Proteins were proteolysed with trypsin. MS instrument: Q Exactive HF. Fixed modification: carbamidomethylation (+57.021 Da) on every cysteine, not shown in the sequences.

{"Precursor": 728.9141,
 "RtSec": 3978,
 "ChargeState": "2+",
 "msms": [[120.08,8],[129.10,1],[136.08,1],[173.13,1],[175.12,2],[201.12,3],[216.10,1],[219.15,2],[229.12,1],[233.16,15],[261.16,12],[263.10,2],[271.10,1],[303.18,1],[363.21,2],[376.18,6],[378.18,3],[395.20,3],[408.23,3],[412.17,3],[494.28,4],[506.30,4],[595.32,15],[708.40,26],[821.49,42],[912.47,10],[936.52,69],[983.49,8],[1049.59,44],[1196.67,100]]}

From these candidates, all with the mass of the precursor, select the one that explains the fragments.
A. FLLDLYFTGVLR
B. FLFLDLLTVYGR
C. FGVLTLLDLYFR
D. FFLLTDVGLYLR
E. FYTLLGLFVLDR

Answer: B
b and y ions that find a matching peak: 3 for A, 11 for B, 1 for C, 4 for D and 1 for E.

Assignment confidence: 0.99
Identified fragments: y(1) (175.12), y(3) (395.20), y(4) (494.28), y(5) (595.32), y(6) (708.40), y(7) (821.49), y(8) (936.52), y(9) (1049.59), y(10) (1196.67), b(2) (261.16), b(3) (408.23), y(3)-NH3 (378.18), a(2) (233.16), int(TV-CO) (173.13), int(TV) (201.12), int(LD) (229.12), int(FLD) (376.18), imm(F) (120.08), imm(Y) (136.08)